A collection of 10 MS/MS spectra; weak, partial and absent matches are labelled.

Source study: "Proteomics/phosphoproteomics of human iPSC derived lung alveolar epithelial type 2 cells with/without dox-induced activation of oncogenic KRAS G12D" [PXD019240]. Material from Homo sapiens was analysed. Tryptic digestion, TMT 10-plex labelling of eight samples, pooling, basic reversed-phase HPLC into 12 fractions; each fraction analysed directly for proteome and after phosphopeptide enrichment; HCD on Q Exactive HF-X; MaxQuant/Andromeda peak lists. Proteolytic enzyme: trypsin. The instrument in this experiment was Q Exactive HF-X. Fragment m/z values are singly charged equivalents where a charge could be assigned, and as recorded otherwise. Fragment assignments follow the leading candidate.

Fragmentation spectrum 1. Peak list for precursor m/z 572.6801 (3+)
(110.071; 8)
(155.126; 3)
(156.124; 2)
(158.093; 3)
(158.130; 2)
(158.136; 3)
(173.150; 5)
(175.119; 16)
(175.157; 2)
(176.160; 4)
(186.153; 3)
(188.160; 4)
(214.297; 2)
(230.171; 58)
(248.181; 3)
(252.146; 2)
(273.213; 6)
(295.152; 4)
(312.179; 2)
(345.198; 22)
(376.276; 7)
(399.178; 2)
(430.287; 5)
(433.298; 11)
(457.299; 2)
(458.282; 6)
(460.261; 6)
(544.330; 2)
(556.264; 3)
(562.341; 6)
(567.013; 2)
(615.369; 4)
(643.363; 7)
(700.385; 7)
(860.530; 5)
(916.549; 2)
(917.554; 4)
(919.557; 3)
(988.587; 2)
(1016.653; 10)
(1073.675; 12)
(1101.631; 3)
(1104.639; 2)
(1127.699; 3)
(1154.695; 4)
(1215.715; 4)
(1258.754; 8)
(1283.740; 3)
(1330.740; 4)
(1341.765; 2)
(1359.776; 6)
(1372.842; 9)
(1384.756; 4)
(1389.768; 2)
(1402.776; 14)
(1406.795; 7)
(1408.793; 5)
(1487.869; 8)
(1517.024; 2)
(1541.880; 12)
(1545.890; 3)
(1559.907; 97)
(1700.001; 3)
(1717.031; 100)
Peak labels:
230.17: whole tag
345.20: b1
376.28: y1
430.29: a2
433.30: y2
458.28: b2
544.33: a3
562.34: y3
615.37: a4
643.36: b4
700.39: b5
1016.65: y5
1073.68: y6
1154.70: b7
1258.75: y8
1283.74: b8
Assignment: [TMT6plex]-DINAGPK[TMT6plex]EGK[TMT6plex] - 99%
Precursor mass error: -0.1 ppm; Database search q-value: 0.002; Protein's organism: Homo sapiens; Cleavage: one end was not made by the enzyme

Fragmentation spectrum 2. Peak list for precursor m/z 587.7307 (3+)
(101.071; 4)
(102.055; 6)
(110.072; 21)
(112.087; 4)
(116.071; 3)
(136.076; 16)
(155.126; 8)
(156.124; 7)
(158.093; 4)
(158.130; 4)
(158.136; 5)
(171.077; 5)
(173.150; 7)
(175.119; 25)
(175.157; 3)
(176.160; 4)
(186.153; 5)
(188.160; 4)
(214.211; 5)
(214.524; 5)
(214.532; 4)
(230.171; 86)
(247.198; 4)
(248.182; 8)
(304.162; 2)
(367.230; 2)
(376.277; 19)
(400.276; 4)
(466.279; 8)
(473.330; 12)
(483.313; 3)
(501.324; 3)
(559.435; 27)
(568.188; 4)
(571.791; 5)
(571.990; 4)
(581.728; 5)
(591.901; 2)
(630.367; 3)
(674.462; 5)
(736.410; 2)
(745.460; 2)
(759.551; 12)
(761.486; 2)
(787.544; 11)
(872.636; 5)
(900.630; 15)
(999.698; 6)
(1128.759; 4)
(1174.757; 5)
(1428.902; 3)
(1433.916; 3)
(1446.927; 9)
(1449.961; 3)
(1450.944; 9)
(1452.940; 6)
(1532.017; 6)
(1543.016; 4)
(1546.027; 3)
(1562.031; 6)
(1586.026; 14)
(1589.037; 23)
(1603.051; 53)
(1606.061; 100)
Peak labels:
101.07: immonium Q
112.09: immonium R-NH3
158.09: y1-NH3
175.12: y1
230.17: whole tag
559.44: a1
674.46: b2
759.55: a3
761.49: y4
787.54: b3
872.64: a4
900.63: b4
999.70: b5
Assignment: [TMT6plex]-K[TMT6plex]SLLVQTK[TMT6plex]R with an M+1 precursor - 65%

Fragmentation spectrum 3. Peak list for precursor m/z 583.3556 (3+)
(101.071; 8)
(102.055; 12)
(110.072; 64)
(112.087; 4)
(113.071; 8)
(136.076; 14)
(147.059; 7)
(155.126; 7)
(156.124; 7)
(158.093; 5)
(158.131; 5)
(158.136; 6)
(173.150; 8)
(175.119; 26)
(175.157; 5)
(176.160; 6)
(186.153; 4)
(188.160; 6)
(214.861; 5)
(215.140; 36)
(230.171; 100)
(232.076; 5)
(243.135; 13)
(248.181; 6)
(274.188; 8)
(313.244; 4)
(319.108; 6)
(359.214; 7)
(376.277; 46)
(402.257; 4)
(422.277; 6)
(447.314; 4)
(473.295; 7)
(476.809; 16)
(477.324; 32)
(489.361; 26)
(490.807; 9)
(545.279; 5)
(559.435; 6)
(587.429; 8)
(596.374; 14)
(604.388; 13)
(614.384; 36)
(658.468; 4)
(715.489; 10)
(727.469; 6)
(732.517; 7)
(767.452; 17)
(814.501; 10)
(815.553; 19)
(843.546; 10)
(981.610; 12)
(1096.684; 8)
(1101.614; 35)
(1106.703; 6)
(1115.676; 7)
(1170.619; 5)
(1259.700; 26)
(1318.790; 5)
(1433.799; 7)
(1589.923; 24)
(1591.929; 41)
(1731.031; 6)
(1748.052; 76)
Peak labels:
101.07: immonium Q
110.07: immonium H
136.08: immonium Y
230.17: whole tag
376.28: y1
422.28: b4^2+
489.36: y2
490.81: b5^2+
559.44: a1
587.43: b1
604.39: y3
658.47: b2
715.49: b3
767.45: y4
815.55: a4
843.55: b4
Assignment: [TMT6plex]-K[TMT6plex]AGQHYDLK[TMT6plex] with an M+1 precursor - 99%
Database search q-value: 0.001; Protein's organism: Homo sapiens

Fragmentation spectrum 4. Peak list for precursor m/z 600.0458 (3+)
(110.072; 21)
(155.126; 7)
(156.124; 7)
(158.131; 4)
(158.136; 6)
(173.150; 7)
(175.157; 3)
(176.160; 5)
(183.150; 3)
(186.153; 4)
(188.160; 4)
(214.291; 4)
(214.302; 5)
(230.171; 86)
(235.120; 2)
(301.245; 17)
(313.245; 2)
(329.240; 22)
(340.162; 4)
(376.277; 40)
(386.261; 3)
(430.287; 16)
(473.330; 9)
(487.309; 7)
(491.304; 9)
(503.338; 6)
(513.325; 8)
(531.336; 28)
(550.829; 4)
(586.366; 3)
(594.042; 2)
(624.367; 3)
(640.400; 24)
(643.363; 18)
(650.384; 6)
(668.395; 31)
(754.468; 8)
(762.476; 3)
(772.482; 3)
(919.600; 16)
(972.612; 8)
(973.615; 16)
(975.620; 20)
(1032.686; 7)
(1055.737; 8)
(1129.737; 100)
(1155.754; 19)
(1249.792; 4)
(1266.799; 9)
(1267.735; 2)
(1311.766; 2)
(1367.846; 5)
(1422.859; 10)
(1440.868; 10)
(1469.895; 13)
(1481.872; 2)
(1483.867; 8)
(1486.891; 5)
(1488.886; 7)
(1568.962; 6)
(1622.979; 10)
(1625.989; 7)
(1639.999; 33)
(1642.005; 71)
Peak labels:
110.07: immonium H
230.17: whole tag
235.12: internal HP
301.25: a1
329.24: b1
340.16: internal TTH
376.28: y1
430.29: b2
491.30: y2
503.34: a3
513.33: b3-H2O
531.34: b3
594.04: parent-NH3^3+
640.40: a4
650.38: b4-H2O
668.40: b4
754.47: internal PLAK[TMT6plex]D
919.60: y4
1032.69: y5
1129.74: y6
1266.80: y7
1367.85: y8
Assignment: [TMT6plex]-VTTHPLAK[TMT6plex]DK[TMT6plex] with an M+1 precursor - 99%
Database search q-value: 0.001; Protein's organism: Homo sapiens

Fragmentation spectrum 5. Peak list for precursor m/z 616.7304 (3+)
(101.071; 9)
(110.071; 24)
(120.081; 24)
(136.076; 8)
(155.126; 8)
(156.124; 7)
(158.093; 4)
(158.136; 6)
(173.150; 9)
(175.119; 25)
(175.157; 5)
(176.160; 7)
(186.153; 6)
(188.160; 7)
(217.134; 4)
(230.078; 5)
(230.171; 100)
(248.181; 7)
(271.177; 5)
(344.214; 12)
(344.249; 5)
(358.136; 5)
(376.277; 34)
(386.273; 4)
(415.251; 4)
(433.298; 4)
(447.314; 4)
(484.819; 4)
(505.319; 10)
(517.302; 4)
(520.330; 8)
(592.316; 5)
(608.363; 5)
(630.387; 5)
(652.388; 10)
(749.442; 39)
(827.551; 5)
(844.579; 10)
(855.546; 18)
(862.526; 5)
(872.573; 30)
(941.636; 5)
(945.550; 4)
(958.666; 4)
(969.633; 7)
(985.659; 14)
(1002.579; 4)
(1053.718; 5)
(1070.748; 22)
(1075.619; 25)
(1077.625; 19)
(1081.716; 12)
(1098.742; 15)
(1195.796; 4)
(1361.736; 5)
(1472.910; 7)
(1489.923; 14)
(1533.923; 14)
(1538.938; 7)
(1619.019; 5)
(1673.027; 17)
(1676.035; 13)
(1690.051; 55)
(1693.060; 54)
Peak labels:
120.08: immonium F
230.17: whole tag
376.28: y1
386.27: b1
484.82: b4-NH3^2+
505.32: y2
652.39: y3
749.44: y4
844.58: a3
855.55: b3-NH3
862.53: y5
872.57: b3
985.66: b4
1070.75: a5
1081.72: b5-NH3
1098.74: b5
1195.80: b6
Assignment: [TMT6plex]-RK[TMT6plex]EILPFEK[TMT6plex] with an M+1 precursor - 99%
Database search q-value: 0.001; Protein's organism: Homo sapiens

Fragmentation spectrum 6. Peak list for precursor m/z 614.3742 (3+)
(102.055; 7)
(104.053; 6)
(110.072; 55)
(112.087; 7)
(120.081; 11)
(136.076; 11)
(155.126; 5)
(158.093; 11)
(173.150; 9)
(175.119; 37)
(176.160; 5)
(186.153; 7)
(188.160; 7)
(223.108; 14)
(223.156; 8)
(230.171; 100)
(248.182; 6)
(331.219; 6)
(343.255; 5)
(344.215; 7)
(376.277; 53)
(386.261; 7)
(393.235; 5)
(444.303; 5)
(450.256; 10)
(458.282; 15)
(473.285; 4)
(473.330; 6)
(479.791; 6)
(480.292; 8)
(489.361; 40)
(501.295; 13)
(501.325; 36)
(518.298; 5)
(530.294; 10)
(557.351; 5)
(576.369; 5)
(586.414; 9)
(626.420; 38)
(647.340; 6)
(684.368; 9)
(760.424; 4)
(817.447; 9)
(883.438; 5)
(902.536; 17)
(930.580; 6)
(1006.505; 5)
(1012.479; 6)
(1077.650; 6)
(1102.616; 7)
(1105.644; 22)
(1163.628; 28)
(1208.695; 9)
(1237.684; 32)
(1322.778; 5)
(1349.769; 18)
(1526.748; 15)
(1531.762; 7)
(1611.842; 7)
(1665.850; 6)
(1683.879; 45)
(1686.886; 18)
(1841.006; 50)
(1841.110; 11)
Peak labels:
102.06: immonium E
110.07: immonium H
230.17: whole tag
376.28: y1
489.36: y2
518.30: b2
626.42: y3
647.34: b3
760.42: b4
817.45: b5
1102.62: b8
1841.11: parent
Assignment: C[Carbamidomethyl]K[TMT6plex]ELGITALHIK[TMT6plex] - 99%
Precursor mass error: -0.1 ppm; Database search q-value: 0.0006; Protein's organism: Homo sapiens

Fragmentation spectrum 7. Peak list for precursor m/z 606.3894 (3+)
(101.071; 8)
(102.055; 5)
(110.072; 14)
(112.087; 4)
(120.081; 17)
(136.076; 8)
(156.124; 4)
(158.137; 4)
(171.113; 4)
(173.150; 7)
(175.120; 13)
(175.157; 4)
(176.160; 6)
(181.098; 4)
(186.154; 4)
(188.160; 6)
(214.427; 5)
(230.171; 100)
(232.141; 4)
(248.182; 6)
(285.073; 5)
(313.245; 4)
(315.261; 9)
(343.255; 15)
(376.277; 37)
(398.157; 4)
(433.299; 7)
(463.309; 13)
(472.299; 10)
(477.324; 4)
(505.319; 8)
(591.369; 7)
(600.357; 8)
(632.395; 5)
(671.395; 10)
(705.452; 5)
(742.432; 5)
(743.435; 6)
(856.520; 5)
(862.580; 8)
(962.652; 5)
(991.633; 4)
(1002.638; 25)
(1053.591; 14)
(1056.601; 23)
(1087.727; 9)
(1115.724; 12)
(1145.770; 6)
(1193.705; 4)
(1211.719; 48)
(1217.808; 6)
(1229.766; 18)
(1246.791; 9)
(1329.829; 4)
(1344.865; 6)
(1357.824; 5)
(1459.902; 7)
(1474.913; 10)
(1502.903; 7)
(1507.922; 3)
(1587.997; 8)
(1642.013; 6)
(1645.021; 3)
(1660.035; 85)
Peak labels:
101.07: immonium Q
102.06: immonium E
230.17: whole tag
315.26: a1
343.26: b1
376.28: y1
472.30: b2
505.32: y2
600.36: b3
671.40: b4
742.43: b5
743.44: b5 13C
862.58: y3
1145.77: y6
1344.87: y8
Assignment: [TMT6plex]-LEQAAIVK[TMT6plex]EK[TMT6plex] with an M+1 precursor - 99%
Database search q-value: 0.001; Protein's organism: Homo sapiens

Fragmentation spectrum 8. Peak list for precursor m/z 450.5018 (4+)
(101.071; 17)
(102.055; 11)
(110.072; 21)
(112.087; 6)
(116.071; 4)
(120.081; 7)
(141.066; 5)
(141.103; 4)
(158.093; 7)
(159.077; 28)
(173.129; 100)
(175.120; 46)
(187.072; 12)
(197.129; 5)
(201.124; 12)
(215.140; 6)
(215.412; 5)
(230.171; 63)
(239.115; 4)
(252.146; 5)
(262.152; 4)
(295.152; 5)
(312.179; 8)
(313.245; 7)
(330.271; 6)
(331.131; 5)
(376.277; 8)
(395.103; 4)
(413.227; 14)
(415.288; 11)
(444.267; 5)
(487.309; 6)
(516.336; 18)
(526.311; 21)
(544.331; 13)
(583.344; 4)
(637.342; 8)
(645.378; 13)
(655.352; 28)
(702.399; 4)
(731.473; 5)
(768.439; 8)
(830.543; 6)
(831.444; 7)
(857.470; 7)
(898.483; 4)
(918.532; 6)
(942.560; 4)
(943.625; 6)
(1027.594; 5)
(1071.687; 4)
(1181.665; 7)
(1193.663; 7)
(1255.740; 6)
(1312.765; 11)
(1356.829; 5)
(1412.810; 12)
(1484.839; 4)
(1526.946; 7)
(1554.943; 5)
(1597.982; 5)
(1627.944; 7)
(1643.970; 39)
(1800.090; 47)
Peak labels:
102.06: immonium E
110.07: immonium H
112.09: immonium R-NH3
158.09: y1-NH3
173.13: a2
175.12: y1
201.12: b2
230.17: whole tag
295.15: y2-NH3
312.18: y2
413.23: y3
516.34: internal TGK[TMT6plex]
526.31: y4
544.33: internal GK[TMT6plex]E
637.34: b10^2+
645.38: internal TGK[TMT6plex]E
655.35: y5
768.44: y6
1412.81: y10
Assignment: TVDATGK[TMT6plex]EIELTHR - 99%
Precursor mass error: -0.4 ppm; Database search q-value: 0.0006; Protein's organism: Homo sapiens

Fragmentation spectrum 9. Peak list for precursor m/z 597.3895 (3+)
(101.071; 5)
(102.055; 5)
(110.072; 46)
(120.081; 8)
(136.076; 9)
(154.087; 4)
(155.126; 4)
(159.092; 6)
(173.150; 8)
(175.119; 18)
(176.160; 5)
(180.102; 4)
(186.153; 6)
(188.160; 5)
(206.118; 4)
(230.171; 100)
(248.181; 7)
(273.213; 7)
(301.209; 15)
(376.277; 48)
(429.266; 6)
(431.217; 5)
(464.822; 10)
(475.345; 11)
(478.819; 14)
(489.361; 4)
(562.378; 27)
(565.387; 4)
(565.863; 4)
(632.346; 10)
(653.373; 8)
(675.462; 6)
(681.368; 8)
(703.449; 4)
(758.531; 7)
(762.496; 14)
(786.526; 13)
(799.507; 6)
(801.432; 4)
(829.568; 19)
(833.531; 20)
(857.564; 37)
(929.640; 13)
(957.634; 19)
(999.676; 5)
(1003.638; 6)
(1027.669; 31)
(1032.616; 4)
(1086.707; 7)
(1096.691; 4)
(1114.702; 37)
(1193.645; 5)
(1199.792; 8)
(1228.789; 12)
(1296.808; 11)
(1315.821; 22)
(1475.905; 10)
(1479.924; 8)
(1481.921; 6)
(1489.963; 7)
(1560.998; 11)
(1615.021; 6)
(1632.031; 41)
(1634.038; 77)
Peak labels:
101.07: immonium Q
230.17: whole tag
273.21: a1
301.21: b1
376.28: y1
429.27: b2
475.35: y2
478.82: b5^2+
562.38: y3
675.46: y4
758.53: a3
762.50: y5
786.53: b3
829.57: a4
833.53: y6
857.56: b4
999.68: a6
1003.64: y8
1027.67: b6
1086.71: a7
1096.69: b7-H2O
1114.70: b7
1296.81: b9-H2O
Assignment: [TMT6plex]-AQK[TMT6plex]AVASLSVK[TMT6plex] with an M+1 precursor - 99%
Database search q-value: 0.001; Protein's organism: Homo sapiens

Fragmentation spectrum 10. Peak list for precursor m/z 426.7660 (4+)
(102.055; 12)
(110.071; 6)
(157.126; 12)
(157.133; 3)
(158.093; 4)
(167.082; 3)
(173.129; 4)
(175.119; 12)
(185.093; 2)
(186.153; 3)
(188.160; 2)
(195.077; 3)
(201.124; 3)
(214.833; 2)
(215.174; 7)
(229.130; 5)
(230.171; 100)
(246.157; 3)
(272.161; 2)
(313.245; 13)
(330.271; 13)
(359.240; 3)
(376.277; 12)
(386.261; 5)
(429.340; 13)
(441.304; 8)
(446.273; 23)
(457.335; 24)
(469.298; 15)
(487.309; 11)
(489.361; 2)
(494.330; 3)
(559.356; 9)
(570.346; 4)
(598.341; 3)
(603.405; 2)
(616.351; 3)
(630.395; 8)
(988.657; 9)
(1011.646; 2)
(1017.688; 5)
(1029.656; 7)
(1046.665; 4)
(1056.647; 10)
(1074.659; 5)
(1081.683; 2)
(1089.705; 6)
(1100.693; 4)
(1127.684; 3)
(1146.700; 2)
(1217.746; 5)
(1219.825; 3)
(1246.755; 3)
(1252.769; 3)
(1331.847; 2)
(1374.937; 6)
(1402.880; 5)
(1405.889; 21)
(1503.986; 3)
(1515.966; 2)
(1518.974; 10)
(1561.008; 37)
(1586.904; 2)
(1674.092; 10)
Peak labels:
102.06: a1
158.09: y1-NH3
175.12: y1
229.13: y2-NH3
230.17: whole tag
246.16: y2
272.16: internal ALS
359.24: y3
446.27: y4
469.30: b2-H2O
487.31: b2
494.33: y7^2+
559.36: y5
598.34: b3-H2O
616.35: b3
630.40: y6
1046.67: a5
1056.65: b5-H2O
1074.66: b5
1127.68: b6-H2O
1217.75: y9
Assignment: EK[TMT6plex]ETK[TMT6plex]ALSLAR - 99%
Precursor mass error: +0.1 ppm; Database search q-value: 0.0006